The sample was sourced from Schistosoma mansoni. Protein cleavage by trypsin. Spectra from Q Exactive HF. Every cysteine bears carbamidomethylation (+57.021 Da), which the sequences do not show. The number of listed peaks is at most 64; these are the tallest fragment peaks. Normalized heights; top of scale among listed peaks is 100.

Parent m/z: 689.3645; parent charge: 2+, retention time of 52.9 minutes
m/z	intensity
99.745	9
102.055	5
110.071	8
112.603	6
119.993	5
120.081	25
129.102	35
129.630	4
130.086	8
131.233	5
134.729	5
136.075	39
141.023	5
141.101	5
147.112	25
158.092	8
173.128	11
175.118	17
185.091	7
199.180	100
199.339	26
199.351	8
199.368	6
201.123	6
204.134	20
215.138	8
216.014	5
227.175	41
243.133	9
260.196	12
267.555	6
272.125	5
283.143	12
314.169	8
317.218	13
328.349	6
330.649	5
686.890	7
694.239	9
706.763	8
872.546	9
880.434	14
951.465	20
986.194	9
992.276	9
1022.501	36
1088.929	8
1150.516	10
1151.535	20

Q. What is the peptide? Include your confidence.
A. LLEAACQQFLGK
P(correct): 99%

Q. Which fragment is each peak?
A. 147.112 = y1, 204.134 = y2, 317.218 = y3, 880.434 = y7, 951.465 = y8, 1022.501 = y9, 1151.535 = y10, 227.175 = b2, 129.102 = y1-18, 130.086 = y1-17, 199.180 = a2, 215.138 = internal-LE-28, 243.133 = internal-LE, 272.125 = internal-EAA, 314.169 = internal-LEA, 102.055 = Imm-E, 120.081 = Imm-F